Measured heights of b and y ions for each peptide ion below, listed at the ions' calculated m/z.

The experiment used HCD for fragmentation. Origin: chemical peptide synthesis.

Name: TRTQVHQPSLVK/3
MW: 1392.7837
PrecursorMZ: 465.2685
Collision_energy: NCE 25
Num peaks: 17
147.113 579 y1
246.181 120 y2
272.179 50 y5++
362.198 460 b6++
404.737 150 y7++
426.228 999 b7++
474.754 40 b8++
487.262 120 b4
518.270 340 b9++
543.350 839 y5
574.812 819 b10++
586.331 300 b5
624.346 519 b11++
671.409 170 y6
723.390 270 b6
808.468 70 y7
851.448 190 b7

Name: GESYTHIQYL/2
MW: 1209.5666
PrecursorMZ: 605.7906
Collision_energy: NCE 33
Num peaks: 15
132.102 549 y1
187.071 989 b2
274.103 210 b3
295.165 999 y2
394.682 30 b7++
423.224 40 y3
458.712 30 b8++
673.367 190 y5
675.273 410 b6
774.414 160 y6
788.357 619 b7
916.416 859 b8
937.478 80 y7
1024.510 300 y8
1079.479 190 b9

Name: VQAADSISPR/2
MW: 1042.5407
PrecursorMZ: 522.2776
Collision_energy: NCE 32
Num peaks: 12
175.119 30 y1
228.134 390 b2
272.172 50 y2
299.171 120 b3
359.204 110 y3
472.288 50 y4
472.743 10 y9++
559.320 280 y5
674.347 190 y6
745.384 270 y7
816.421 999 y8
944.480 30 y9

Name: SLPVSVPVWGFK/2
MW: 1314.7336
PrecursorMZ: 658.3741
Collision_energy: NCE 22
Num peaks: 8
201.123 30 b2
298.176 10 b3
558.316 999 y10++
733.403 60 y6
832.472 10 y7
919.504 60 y8
1018.572 10 y9
1115.625 40 y10

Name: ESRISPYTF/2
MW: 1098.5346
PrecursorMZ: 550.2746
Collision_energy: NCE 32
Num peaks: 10
166.086 999 y1
217.082 40 b2
267.134 500 y2
335.680 150 b6++
373.183 100 b3
467.735 70 b8++
573.299 420 b5
670.352 40 b6
833.415 929 b7
934.463 310 b8